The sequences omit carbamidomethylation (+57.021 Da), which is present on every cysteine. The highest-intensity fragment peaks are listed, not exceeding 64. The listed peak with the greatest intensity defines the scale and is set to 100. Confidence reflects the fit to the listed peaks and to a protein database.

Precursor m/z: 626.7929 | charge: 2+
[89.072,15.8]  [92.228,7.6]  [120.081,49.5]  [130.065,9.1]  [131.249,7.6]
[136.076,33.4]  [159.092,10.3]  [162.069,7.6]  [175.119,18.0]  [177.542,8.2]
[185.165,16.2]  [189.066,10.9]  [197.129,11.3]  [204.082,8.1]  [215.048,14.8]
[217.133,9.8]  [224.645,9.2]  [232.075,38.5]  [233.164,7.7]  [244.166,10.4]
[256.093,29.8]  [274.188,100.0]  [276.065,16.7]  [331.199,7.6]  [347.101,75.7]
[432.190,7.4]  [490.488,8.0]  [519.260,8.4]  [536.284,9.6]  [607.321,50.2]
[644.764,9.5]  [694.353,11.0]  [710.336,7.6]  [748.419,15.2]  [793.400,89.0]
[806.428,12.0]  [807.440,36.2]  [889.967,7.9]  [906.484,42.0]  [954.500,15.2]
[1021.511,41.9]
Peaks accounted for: y1 +R = 175.119, y2 +V = 274.188, y4 +FD = 536.284, y5 +A = 607.321, y6 +W = 793.400, y7 +L = 906.484, y8 +D = 1021.511, b2 +AC = 232.075, b3 +D = 347.101, y4-NH3 = 519.260, a2 = 204.082, internal-CD = 276.065, immonium F = 120.081, immonium W = 159.092
Suggested sequence: ACDLWAFDVR
Certainty: 0.99
Protein match: Kelch domain-containing protein (BJF96_g7281, A0A2J8BXE7)
Location: 370-379
Species: Verticillium dahliae
Residues the ladder does not order: A1-C2, F7-D8

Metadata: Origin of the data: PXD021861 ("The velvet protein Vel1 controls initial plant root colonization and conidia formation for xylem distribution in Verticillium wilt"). The sample derives from Verticillium dahliae JR2. Sample details: strain: JR2; material: mycelium; medium: potato dextrose medium; time: 72 h growth; extract: GFP-Trap affinity pull-down. Protein cleavage by trypsin. These spectra were measured on Q Exactive HF. Multiply charged fragments may be listed at their singly charged m/z, since the data were charge-deconvoluted.